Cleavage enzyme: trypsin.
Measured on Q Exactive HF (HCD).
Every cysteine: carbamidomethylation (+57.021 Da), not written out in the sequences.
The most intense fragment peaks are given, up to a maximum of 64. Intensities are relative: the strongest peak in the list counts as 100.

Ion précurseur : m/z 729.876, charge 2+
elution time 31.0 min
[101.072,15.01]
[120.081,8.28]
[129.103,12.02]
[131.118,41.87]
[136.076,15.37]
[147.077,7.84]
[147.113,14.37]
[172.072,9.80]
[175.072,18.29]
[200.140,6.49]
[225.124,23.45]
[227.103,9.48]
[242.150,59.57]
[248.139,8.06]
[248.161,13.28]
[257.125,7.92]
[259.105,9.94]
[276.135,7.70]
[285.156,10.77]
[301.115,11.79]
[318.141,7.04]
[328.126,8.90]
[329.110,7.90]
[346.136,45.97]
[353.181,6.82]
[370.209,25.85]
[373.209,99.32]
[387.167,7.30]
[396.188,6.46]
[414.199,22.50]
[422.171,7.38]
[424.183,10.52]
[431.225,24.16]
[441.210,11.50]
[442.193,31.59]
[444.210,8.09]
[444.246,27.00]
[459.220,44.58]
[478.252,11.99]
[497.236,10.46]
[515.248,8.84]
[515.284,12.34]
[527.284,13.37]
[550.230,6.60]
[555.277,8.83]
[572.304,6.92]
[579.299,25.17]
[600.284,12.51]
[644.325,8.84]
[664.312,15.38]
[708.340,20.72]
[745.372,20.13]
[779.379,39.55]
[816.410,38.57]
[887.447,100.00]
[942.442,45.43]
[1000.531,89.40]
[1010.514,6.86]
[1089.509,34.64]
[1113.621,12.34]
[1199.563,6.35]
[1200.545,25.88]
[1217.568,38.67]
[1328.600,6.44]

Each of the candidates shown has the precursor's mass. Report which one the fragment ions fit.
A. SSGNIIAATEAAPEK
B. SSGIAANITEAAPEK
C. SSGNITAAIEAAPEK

Best fit: A

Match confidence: 0.99
What each peak is:
mz,ion
147.113,y1
373.209,y3
444.246,y4
515.284,y5
644.325,y6
745.372,y7
816.410,y8
887.447,y9
1000.531,y10
1113.621,y11
175.072,b2
346.136,b4
459.220,b5
572.304,b6
129.103,y1-H2O
328.126,b4-H2O
329.110,b4-NH3
441.210,b5-H2O
442.193,b5-NH3
555.277,b6-NH3
147.077,a2
318.141,a4
431.225,a5
172.072,internal GN
227.103,internal PE
259.105,internal SGN
285.156,internal GNI
Likely interfering peptide: LQQFYAETTETK/2 at m/z 729.86, with b2 242.150, y2 248.161, b3 370.209, y4 478.252, y5 579.299, y6 708.340, y7 779.379, y8 942.442, y9 1089.509, y10 1217.568